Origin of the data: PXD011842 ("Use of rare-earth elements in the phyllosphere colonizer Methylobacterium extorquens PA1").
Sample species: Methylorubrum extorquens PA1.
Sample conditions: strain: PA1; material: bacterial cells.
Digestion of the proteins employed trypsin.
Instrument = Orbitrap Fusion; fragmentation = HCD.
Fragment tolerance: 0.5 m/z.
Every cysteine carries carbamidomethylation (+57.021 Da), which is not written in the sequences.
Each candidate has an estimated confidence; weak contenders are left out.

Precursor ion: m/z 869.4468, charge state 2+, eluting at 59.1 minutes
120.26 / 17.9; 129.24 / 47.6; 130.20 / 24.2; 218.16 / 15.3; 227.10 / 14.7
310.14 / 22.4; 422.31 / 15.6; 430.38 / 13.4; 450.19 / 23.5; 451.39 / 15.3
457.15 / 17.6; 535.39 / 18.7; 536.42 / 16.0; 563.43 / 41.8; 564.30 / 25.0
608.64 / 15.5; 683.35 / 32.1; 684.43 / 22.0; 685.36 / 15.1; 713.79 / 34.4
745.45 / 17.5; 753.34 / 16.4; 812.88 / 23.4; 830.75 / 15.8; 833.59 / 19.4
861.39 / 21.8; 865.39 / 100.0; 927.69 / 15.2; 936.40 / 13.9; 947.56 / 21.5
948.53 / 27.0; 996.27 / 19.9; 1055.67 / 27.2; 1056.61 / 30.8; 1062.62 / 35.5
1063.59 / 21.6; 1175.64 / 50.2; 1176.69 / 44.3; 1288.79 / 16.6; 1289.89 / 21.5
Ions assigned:
y2 310.14
y3 457.15
y5 683.35
y7 947.56
y8 1062.62
y9 1175.64
y10 1288.79
y11(2+) 713.79
y13(2+) 812.88
b4 450.19
b5 563.43
b9 1055.67
y1-H2O 129.24
a4 422.31
a5 535.39
precursor-NH3(2+) 861.39
Imm-F 120.26
y8 isotope 1063.59
y9 isotope 1176.69
Proposed peptide: IAQHLIDTYPEFYK (confidence 99%)
Modifications: none | Elemental formula: C83H120N18O23 | Error: +1.0 ppm | Bond coverage: 9 of 13 | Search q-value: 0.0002 | Species: Methylorubrum extorquens | Order not fixed by the main ion series: A2-Q3, T8-Y9, P10-E11, Y13-K14